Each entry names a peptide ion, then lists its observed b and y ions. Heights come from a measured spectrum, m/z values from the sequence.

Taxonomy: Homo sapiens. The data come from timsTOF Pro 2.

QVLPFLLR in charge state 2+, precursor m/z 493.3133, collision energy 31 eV
341.218,43 <b3+>
401.287,61 <y3+>
548.355,39 <y4+>
645.408,91 <y5+>
758.492,100 <y6+>
857.561,39 <y7+>

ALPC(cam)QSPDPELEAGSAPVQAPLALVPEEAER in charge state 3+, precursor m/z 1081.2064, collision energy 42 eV
570.270,95 <b5+>
612.335,100 <y11++>
730.337,61 <y6+>
809.944,89 <y15++>
869.382,63 <b8+>
917.489,67 <y18++>
942.489,90 <y8+>
1013.526,43 <y9+>
1126.610,87 <y10+>
1208.562,49 <b11+>
1223.663,40 <y11+>
1294.700,52 <y12+>
1408.641,76 <b13+>
1465.663,61 <b14+>

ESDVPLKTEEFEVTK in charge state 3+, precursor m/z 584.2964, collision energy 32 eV
332.109,25 <b3+>
347.229,49 <y3+>
385.208,4 <b7++>
476.271,20 <y4+>
555.787,35 <y9++>
612.330,21 <y10++>
623.340,20 <y5+>
660.856,100 <y11++>
710.390,27 <y12++>
752.364,32 <b13++>
752.383,40 <y6+>
767.904,25 <y13++>
811.420,20 <y14++>
881.425,29 <y7+>
982.473,21 <y8+>
1110.568,12 <y9+>
1223.652,13 <y10+>

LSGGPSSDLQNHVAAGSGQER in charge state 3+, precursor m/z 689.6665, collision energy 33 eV
315.166,52 <b4+>
489.242,35 <y4+>
563.273,54 <y11++>
576.274,51 <y5+>
627.303,56 <y12++>
633.295,53 <y6+>
646.815,49 <b13++>
683.845,100 <y13++>
701.310,32 <b8+>
704.332,41 <y7+>
741.358,64 <y14++>
775.369,57 <y8+>
784.874,46 <y15++>
789.879,48 <b17++>
828.390,62 <y16++>
874.438,30 <y9+>
876.917,58 <y17++>
905.427,34 <y18++>
933.938,55 <y19++>
942.453,6 <b10+>
977.454,39 <y20++>
1011.497,26 <y10+>
1056.496,24 <b11+>
1125.540,25 <y11+>